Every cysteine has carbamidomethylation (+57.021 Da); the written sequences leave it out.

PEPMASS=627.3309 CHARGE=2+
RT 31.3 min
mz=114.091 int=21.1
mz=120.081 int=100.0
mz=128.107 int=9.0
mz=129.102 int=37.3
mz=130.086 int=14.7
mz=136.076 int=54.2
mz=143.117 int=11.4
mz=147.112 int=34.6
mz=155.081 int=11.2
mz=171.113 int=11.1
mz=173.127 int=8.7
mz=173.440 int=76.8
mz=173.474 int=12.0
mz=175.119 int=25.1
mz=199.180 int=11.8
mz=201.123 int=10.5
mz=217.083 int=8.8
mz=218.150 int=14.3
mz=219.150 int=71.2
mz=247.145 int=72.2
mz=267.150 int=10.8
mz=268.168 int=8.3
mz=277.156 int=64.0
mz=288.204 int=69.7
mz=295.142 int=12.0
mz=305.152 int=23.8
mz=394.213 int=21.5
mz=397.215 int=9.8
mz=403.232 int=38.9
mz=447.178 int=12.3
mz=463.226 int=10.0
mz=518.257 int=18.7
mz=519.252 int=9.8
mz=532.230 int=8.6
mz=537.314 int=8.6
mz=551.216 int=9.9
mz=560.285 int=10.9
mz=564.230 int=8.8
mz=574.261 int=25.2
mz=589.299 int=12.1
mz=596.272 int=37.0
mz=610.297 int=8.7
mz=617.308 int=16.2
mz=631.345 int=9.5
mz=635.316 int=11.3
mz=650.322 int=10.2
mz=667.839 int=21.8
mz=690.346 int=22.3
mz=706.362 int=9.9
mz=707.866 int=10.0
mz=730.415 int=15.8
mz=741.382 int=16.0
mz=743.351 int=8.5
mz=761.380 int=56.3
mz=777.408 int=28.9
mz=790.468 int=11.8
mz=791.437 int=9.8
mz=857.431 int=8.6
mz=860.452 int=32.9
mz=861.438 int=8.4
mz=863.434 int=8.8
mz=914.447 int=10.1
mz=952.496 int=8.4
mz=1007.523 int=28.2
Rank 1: VFFVATAN[+0.9840]DLR (prob. 99%)
Mods: deamidation on N8
Formula: C58H88N14O17
Monoisotopic mass: 1252.6452 Da
Explained intensity: 43%
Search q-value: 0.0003
Protein match: Lon protease (lon, Q8RHK0)
Location: 459-469
Species: Fusobacterium nucleatum
Marked peaks: y1 = 175.119, y2 = 288.204, y3 = 403.232, y4 = 518.257, y5 = 589.299, y6 = 690.346, y7 = 761.380, y8 = 860.452, y9 = 1007.523, b2 = 247.145, b3 = 394.213, a2 = 219.150, int VA-CO = 143.117, int VA = 171.113, int FF-CO = 267.150, int FF = 295.142, immonium F = 120.081

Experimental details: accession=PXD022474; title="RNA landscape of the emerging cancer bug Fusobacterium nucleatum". Taxon: Fusobacterium nucleatum subsp. nucleatum ATCC 23726. Recorded for this sample: strain: ATCC 23726. The proteins underwent trypsin digestion. Measured on Orbitrap Fusion (HCD).